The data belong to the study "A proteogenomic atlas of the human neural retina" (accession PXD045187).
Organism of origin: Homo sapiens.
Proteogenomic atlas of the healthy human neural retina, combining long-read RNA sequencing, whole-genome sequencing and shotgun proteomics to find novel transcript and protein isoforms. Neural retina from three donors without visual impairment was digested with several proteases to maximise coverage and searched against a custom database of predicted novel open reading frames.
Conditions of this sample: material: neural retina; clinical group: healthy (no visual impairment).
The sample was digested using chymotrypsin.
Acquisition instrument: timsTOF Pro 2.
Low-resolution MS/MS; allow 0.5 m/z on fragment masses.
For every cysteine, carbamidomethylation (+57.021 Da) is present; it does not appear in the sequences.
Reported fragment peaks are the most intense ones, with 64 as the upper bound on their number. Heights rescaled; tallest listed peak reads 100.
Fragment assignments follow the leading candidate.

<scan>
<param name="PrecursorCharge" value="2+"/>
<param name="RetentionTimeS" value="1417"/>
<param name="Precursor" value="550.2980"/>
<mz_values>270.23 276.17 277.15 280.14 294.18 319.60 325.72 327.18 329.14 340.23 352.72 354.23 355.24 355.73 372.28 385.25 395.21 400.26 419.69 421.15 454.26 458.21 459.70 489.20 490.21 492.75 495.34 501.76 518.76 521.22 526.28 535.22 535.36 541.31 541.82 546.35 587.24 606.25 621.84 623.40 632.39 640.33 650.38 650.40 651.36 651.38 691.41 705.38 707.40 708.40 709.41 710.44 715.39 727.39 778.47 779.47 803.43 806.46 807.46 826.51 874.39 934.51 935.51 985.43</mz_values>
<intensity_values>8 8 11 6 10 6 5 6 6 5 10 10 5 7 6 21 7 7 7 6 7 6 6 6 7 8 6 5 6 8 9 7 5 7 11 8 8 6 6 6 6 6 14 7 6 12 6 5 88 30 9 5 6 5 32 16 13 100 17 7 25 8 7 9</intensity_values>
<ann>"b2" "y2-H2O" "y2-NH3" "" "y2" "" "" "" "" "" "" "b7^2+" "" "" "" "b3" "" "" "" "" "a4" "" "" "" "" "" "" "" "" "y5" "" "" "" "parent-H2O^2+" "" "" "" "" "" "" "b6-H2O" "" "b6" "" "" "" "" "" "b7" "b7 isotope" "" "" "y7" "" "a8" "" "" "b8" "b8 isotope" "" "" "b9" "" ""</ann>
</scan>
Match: LRDPPAGVQF - 99%
Mass error: -0.7 ppm | Explained intensity: 53% | Cleavages seen: 7 of 9 | Source protein: Synapse-associated protein 1 (SYAP1, Q96A49) | Taxon: Homo sapiens | Measured neutral mass: 1098.581 Da | Order not fixed by the main ion series: L1-R2